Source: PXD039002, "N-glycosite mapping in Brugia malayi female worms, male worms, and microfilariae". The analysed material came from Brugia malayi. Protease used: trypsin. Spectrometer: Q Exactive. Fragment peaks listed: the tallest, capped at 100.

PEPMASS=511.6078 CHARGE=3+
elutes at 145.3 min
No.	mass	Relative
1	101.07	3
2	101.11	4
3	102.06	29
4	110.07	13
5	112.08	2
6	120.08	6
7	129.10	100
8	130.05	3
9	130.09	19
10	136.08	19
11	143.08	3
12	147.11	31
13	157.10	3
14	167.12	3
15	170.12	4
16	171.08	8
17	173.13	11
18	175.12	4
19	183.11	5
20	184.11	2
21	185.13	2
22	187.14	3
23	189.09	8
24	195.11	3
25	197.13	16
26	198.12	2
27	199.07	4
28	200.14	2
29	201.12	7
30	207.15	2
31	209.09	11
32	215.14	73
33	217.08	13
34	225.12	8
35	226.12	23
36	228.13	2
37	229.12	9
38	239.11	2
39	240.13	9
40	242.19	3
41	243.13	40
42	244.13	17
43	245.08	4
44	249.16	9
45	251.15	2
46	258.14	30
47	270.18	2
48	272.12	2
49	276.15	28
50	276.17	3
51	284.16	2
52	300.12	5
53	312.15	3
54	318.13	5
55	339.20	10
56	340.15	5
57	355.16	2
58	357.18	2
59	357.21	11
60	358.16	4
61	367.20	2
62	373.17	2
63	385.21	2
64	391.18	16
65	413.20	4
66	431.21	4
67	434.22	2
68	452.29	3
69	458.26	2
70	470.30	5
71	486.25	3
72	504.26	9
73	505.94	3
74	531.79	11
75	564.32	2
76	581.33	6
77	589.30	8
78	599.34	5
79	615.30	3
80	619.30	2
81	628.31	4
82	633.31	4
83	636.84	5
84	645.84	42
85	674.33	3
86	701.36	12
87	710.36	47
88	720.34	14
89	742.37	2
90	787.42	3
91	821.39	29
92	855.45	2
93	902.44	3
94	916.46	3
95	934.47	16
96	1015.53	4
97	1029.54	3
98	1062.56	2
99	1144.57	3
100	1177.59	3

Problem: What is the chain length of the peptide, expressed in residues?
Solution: Residue count: 13.

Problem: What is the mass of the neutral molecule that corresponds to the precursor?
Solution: The m/z less the proton mass (1.00728), all multiplied by 3, is 1531.802 Da.

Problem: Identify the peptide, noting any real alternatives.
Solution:
  IELDKLTSEIDEK, 0.99

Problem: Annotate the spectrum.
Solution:
mz,ion
147.11,y1
276.15,y2
391.18,y3
504.26,y4
633.31,y5
720.34,y6
821.39,y7
934.47,y8
1062.56,y9
531.79,y9++
1177.59,y10
589.30,y10++
645.84,y11++
710.36,y12++
243.13,b2
599.34,b5
1029.54,b9
129.10,y1-H2O
130.09,y1-NH3
258.14,y2-H2O
373.17,y3-H2O
486.25,y4-H2O
615.30,y5-H2O
916.46,y8-H2O
636.84,y11-H2O++
701.36,y12-H2O++
225.12,b2-H2O
581.33,b5-H2O
215.14,a2
171.08,int. TS-H2O
189.09,int. TS
199.07,int. SE-H2O
201.12,int. LD-CO
217.08,int. SE
229.12,int. LD
242.19,int. KL
244.13,int. DK
245.08,int. DE
300.12,int. TSE-H2O
318.13,int. TSE
340.15,int. ELD-H2O
357.21,int. LDK
358.16,int. ELD
431.21,int. LTSE
458.26,int. DKLT
470.30,int. LDKL
101.11,immonium K
102.06,immonium E

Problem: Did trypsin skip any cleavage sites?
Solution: 1 missed, following K5.

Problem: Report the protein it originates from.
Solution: TAR DNA-binding protein 43 N-terminal domain-containing protein (Bm9363, A0A4E9F1C6), residues 1817 to 1829.